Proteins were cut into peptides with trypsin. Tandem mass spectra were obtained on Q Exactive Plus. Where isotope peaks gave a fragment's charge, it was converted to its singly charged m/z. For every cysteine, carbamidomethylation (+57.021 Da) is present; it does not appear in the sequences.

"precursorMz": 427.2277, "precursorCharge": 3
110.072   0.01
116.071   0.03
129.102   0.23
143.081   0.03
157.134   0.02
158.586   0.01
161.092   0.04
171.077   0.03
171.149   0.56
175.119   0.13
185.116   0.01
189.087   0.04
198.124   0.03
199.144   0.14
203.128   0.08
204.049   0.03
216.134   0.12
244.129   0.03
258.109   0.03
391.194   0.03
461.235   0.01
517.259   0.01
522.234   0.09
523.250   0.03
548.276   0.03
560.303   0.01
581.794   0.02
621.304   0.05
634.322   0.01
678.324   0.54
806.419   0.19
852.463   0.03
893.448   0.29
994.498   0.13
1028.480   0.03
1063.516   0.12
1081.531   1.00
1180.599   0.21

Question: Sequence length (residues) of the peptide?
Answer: Its length is 12 residues.

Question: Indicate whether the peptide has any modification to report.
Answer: Negative.

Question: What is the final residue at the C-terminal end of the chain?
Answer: Arginine [R].

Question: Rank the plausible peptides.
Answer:
1. VVSTSKGVMTDR (very high, 99%)

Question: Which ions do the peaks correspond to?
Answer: 161.092 int ST-CO, 171.077 int ST-H2O, 171.149 a2, 175.119 y1, 189.087 int ST, 198.124 int SK-H2O, 199.144 b2, 216.134 int SK, 391.194 y3, 522.234 y4, 581.794 y11-H2O++, 621.304 y5, 678.324 y6, 806.419 y7, 893.448 y8, 994.498 y9, 1063.516 y10-H2O, 1081.531 y10, 1180.599 y11

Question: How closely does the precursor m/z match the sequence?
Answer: +0.8 ppm, based on a calculated m/z of 427.2273.